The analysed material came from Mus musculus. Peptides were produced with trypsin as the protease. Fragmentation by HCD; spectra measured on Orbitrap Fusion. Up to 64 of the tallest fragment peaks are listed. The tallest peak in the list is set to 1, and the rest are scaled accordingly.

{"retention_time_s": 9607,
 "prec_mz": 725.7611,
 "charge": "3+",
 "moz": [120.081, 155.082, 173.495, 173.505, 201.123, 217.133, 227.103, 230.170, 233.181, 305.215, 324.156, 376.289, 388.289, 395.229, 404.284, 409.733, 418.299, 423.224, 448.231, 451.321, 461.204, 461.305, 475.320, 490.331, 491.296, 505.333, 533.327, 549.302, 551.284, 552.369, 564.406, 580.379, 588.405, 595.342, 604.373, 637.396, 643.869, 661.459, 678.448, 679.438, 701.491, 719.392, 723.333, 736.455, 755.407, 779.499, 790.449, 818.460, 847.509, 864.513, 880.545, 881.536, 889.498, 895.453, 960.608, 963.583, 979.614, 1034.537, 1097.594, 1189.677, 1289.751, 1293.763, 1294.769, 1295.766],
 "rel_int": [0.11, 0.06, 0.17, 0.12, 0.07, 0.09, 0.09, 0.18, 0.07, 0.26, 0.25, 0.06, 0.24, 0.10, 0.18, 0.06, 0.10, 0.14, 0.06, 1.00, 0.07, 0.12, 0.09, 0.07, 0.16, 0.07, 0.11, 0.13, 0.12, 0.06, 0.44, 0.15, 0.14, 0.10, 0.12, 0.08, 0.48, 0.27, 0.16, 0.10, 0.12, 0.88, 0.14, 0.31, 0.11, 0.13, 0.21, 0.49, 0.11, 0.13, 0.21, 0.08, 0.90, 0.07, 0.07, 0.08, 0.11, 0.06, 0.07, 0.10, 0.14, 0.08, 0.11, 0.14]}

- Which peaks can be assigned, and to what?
  y1 +K(tmtpro): 451.321
y2 +L: 564.406
y3 +N: 678.448
y4 +T: 779.499
y5 +T: 880.545
y6 +V: 979.614
y9 +TDV: 1294.769
b2 +FK(tmtpro): 580.379
b3 +G: 637.396
b7: 1097.594
b7++: 549.302
int PFTD: 461.204
imm F: 120.081
tag ion: 305.215
y9 M+1: 1295.766

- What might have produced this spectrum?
  1. FK(tmtpro)GPFTDVVTTNLK(tmtpro) | 99%